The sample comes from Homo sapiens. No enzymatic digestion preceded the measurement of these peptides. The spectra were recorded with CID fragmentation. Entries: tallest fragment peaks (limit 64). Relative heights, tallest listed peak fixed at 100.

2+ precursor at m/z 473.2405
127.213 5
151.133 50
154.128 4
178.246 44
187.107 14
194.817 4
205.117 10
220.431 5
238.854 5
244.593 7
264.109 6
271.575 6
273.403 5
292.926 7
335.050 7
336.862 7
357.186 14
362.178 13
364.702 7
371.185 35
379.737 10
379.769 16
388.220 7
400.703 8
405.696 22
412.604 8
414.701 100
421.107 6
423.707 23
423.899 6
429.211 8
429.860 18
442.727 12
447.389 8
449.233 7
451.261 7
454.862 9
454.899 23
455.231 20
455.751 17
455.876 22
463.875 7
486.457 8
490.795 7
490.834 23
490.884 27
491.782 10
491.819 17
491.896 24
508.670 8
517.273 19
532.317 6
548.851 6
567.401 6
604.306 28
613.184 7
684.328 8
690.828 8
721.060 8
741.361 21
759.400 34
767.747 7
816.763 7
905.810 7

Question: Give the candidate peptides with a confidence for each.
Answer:
* SRSSVSHSV, very likely

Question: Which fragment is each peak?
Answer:
m/z 414.701: b8²⁺
m/z 371.185: b7²⁺
m/z 604.306: b6
m/z 405.696: b8-H2O²⁺
m/z 741.361: b7
m/z 517.273: b5
m/z 187.107: y2-H2O
m/z 362.178: b7-H2O²⁺
m/z 205.117: y2
m/z 429.211: y4
m/z 684.328: y7-H2O

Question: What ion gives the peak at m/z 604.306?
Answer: The peak at m/z 604.306 is b6: the first 6 residues (SRSSVS), charge 1+.

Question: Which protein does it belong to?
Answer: ADP-ribosylation factor GTPase-activating protein 2 (ARFGAP2, Q8N6H7), residues 312 to 320.

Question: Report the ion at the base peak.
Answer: The peak at m/z 414.701 comes from b8²⁺, that is, the first 8 residues (SRSSVSHS), charge 2+.

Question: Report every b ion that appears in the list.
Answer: b5, b6, b7 and b8.